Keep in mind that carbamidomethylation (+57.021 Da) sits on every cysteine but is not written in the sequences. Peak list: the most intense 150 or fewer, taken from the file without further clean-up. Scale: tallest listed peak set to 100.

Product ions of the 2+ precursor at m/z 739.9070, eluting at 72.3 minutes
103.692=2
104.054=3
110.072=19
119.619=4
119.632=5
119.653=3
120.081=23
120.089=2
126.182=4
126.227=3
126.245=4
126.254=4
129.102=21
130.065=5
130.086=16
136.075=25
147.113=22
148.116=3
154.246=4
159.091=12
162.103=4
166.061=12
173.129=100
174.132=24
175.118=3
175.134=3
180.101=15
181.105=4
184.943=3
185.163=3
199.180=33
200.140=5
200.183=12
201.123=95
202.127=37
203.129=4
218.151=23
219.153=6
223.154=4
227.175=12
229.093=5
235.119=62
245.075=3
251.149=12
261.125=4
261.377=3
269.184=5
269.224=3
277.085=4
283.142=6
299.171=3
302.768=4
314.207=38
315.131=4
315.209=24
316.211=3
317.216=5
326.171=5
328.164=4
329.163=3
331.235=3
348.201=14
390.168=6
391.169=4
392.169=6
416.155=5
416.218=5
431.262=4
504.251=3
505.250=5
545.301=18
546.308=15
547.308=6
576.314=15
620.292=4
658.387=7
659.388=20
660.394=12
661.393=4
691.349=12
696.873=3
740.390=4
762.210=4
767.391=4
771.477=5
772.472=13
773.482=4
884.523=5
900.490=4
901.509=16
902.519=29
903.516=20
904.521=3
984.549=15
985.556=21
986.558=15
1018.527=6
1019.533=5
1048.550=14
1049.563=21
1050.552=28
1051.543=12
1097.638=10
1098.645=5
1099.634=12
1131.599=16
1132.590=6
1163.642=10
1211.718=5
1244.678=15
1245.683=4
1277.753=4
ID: PHLLDIVDNMLAK
Confidence in the match: confident
Lower-ranked matches: none
Modified residues: none
Molecular formula: C66H111N17O19S
Precursor error: +2.1 ppm
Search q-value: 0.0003
From protein: AT21416p (Past1, Q8T8W3)
Residues: 379-391
Protein's organism: Drosophila melanogaster
Peak annotations: 104.054: imm M, 110.072: imm H, 129.102: y1-H2O, 130.086: y1-NH3, 147.113: y1, 148.116: y1 M+1, 200.140: y2-H2O, 201.123: y2-NH3, 218.151: y2, 219.153: y2 M+1, 235.119: b2, 314.207: y3-NH3, 331.235: y3, 348.201: b3, 576.314: b5, 691.349: y6, 1018.527: y9, 1019.533: y9 M+1, 1131.599: y10, 1244.678: y11, 1245.683: y11 M+1

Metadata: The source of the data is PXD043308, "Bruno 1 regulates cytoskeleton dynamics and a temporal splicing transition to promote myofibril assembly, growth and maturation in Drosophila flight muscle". Species sampled: Drosophila melanogaster. Experimental condition: material: flight muscle. The digesting enzyme was trypsin. For these measurements the instrument was Q Exactive HF and fragmentation was done by HCD.